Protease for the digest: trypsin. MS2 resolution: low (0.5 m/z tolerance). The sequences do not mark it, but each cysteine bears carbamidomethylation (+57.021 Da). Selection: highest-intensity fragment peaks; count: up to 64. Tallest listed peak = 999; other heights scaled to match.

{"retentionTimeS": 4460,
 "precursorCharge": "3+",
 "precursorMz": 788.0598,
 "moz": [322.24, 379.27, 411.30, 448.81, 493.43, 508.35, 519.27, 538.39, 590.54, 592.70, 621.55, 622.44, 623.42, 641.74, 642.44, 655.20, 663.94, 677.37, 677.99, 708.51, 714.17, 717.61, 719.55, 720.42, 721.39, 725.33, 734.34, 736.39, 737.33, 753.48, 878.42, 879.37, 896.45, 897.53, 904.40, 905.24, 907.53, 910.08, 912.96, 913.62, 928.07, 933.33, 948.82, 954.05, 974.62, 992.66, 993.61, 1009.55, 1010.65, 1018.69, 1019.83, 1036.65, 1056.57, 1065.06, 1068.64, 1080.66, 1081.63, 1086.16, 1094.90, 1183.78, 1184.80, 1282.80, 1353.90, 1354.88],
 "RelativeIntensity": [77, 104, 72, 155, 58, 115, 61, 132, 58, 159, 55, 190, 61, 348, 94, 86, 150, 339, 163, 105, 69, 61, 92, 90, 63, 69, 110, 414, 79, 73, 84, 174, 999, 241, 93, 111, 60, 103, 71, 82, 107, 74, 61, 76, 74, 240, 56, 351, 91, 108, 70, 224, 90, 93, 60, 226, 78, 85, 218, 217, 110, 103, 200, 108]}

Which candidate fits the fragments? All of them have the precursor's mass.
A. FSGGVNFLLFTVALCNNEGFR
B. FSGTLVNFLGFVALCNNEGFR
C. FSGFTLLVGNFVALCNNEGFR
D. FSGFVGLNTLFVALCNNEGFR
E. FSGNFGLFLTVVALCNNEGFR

Answer: D

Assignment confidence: 0.99
Marked peaks:
  896.45 y7
  736.39 y6
  1009.55 y8
  641.74 b12++
  677.37 b13++
  897.53 y7 M+1
  992.66 b18++
  1080.66 y9
  1036.65 b10
  1094.90 b20++
  1183.78 b11
  1353.90 b13
  622.44 y5
  879.37 y7-NH3
  592.70 b11++
  448.81 y7++
  663.94 y11++
  538.39 b5
  508.35 y4
  1184.80 b11 M+1
  734.34 b14++
  1354.88 b13 M+1
  928.07 b17++
  708.51 b7
  379.27 y3
  1282.80 b12
  1010.65 y8 M+1
  878.42 y7-H2O
  737.33 y6 M+1
  1081.63 y9 M+1
  322.24 y2
  411.30 a4
  912.96 y16++
  623.42 y5 M+1
  590.54 y10++